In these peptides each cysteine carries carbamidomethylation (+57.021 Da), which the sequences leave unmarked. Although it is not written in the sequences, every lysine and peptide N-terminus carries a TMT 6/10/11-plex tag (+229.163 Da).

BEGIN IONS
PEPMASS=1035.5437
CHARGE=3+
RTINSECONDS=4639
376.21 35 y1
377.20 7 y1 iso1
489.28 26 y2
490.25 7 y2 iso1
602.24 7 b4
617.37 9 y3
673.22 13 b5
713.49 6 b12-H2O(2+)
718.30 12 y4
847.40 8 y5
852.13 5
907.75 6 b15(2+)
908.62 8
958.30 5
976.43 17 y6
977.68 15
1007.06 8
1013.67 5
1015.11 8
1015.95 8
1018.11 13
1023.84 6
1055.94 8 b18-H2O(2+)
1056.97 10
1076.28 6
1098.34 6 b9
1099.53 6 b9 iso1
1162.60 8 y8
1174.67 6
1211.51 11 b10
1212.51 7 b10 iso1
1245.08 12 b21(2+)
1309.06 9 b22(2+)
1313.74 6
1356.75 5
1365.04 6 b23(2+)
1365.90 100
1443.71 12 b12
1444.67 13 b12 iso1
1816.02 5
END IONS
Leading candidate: GEGEAPQSLLTMEEIQSVEETQIK - 99%
Matched intensity: 54%; Backbone bonds with an ion: 13 of 23; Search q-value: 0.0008; Source protein: Beta-adrenergic receptor kinase 1 (GRK2, P25098); Residues: 592-615; Neutral mass: 3103.609 Da

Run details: Source organism: Homo sapiens. Conditions of this sample: material: cells (streptavidin-enriched proximity-labeled proteins); genotype: doxycycline-inducible AT1R-APEX overexpression; extract: biotin-streptavidin enrichment; method: TMT multiplexed labeling, Orbitrap. Protease: trypsin. Fragmented using CID. Fragments were measured at unit resolution, so match them within 0.5 m/z.